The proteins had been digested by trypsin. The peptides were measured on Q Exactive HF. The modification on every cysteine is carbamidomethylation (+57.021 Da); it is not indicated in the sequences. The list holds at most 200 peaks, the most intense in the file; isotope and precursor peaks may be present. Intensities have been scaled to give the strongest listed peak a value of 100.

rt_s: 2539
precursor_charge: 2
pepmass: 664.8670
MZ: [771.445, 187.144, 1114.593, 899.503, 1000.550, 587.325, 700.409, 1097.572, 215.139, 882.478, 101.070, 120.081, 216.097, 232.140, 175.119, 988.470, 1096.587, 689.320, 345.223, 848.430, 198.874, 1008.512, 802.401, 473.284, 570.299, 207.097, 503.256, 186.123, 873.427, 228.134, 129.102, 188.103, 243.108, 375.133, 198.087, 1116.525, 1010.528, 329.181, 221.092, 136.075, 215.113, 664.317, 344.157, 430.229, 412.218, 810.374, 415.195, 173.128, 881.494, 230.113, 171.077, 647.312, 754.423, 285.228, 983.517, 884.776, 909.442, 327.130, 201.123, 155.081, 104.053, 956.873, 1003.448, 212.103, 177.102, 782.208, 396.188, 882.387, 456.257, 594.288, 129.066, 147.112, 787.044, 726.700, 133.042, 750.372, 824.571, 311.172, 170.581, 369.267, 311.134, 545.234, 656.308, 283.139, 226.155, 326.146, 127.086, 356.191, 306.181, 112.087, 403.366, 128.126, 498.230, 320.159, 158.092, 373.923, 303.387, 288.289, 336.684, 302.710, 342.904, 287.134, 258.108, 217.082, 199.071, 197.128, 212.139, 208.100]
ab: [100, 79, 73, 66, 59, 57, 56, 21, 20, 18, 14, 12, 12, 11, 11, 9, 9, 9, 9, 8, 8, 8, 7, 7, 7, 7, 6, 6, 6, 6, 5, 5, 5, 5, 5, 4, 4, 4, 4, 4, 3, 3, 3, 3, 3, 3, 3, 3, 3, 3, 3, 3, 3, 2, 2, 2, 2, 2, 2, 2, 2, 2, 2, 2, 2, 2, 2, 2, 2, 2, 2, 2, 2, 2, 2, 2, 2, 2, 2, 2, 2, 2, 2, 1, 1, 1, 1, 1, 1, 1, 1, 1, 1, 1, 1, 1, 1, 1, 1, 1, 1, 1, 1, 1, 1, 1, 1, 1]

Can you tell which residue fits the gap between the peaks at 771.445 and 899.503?
Delta = 128.058; match: glutamine (Q) (residue mass 128.059).

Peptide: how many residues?
The peptide has 12 residues.

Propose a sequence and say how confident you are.
  TLNTQAINQLGR: firm

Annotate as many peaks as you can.
101.07 -> imm(Q), 112.09 -> imm(R-NH3), 158.09 -> y1-NH3, 175.12 -> y1, 187.14 -> a2, 188.10 -> internal NT-CO, 197.13 -> b2-H2O, 198.09 -> internal NT-H2O, 212.10 -> internal TQ-H2O, 215.11 -> y2-NH3, 215.14 -> b2, 216.10 -> internal NT, 228.13 -> internal LN, 230.11 -> internal TQ, 232.14 -> y2, 243.11 -> internal NQ, 311.17 -> b3-H2O, 326.15 -> internal NTQ-H2O, 329.18 -> b3, 344.16 -> internal NTQ, 345.22 -> y3, 356.19 -> internal INQ, 412.22 -> b4-H2O, 415.20 -> internal NTQA, 430.23 -> b4, 456.26 -> y4-NH3, 473.28 -> y4, 570.30 -> y5-NH3, 587.33 -> y5, 700.41 -> y6, 754.42 -> y7-NH3, 771.45 -> y7, 882.48 -> y8-NH3, 899.50 -> y8, 983.52 -> y9-NH3, 1000.55 -> y9, 1096.59 -> y10-H2O, 1097.57 -> y10-NH3, 1114.59 -> y10
Another precursor seems to contribute: NVQDAIADAEQR, 2+, precursor 665.32. Ions: 503.26 -> y4, 689.32 -> y6, 802.40 -> y7, 988.47 -> y9, 1116.53 -> y10